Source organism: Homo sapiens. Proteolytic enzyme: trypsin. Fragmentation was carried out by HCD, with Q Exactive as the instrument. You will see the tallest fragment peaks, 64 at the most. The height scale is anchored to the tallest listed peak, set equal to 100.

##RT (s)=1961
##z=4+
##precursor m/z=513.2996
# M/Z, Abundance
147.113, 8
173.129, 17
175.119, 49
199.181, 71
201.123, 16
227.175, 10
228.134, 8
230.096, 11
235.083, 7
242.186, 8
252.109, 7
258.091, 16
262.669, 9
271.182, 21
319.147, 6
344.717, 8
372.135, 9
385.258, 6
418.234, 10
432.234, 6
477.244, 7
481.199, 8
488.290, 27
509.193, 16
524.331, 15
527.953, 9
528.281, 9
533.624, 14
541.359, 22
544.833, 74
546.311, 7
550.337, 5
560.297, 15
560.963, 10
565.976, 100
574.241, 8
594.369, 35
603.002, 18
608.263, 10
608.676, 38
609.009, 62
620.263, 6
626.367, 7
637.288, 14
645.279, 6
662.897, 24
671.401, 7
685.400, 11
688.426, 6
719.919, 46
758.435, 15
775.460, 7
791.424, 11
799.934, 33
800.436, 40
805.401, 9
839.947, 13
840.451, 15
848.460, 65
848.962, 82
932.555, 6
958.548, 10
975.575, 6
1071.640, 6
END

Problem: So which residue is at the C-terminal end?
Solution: It is arginine (R).

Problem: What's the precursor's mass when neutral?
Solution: (m/z − 1.00728) × 4 = 2049.169 Da.

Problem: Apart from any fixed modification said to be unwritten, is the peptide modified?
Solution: Modified: yes (carbamidomethylation on C5).

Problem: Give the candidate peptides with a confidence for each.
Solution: IIKPC[Carbamidomethyl]NHVLSLSFPIRR
Confidence: 99%

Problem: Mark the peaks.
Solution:
* 175.119 = y1
* 541.359 = y4
* 271.182 = y4^2
* 688.426 = y5
* 344.717 = y5^2
* 775.460 = y6
* 975.575 = y8
* 488.290 = y8^2
* 544.833 = y9^2
* 594.369 = y10^2
* 662.897 = y11^2
* 719.919 = y12^2
* 799.934 = y13^2
* 533.624 = y13^3
* 848.460 = y14^2
* 565.976 = y14^3
* 608.676 = y15^3
* 227.175 = b2
* 432.234 = b7^2
* 524.331 = y4-NH3
* 262.669 = y4-NH3^2
* 671.401 = y5-NH3
* 758.435 = y6-NH3
* 958.548 = y8-NH3
* 1071.640 = y9-NH3
* 791.424 = y13-NH3^2
* 839.947 = y14-NH3^2
* 199.181 = a2
* 173.129 = int(LS-CO)
* 201.123 = int(LS)
* 230.096 = int(PC[Carbamidomethyl]-CO)
* 242.186 = int(IK)
* 252.109 = int(NH)
* 258.091 = int(PC[Carbamidomethyl])
* 372.135 = int(PC[Carbamidomethyl]N)
* 509.193 = int(PC[Carbamidomethyl]NH)
* 608.263 = int(PC[Carbamidomethyl]NHV)
* 609.009 = y15^3 iso1
* 800.436 = y13^2 iso1
* 840.451 = y14-NH3^2 iso1
* 848.962 = y14^2 iso1